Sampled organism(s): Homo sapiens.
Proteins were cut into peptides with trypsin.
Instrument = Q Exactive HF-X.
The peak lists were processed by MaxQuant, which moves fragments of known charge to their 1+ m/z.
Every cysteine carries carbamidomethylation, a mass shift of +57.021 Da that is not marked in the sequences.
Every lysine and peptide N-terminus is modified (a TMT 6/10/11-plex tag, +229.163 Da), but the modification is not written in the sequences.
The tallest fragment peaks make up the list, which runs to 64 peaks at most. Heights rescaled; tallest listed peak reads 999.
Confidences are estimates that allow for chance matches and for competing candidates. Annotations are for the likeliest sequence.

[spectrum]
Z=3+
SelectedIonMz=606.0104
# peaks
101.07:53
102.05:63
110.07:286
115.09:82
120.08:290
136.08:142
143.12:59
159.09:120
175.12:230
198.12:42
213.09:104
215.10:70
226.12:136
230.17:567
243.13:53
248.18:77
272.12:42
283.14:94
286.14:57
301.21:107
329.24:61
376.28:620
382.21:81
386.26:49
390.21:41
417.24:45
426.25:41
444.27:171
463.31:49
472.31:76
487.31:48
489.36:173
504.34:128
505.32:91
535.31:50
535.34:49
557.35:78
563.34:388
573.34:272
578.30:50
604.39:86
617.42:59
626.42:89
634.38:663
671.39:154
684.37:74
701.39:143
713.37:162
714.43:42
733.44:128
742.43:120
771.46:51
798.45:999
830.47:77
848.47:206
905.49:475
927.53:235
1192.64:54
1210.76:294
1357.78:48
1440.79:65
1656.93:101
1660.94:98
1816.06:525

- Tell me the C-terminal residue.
  R, that is, arginine.

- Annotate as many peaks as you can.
    175.12 y1 +R
  417.24 y3 +LE
  573.34 y5 +GV
  701.39 y6 +Q
  798.45 y7 +P
  301.21 b1 +A
  563.34 b3 +YV
  634.38 b4 +A
  733.44 b5 +V
  848.47 b6 +D
  905.49 b7 +G
  684.37 y6-NH3
  535.34 a3
  272.12 int VDG
  283.14 int PQG
  286.14 int AVD
  382.21 int PQGV
  101.07 immonium Q
  102.05 immonium E
  136.08 immonium Y
  230.17 tag ion

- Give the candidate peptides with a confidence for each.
  AYVAVDGIPQGVLER 99%

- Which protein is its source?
  Beta-galactosidase (GLB1, P16278), residues 443 to 457.

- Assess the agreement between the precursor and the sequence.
  The m/z calculates to 606.0104, so the error is 0.0 ppm.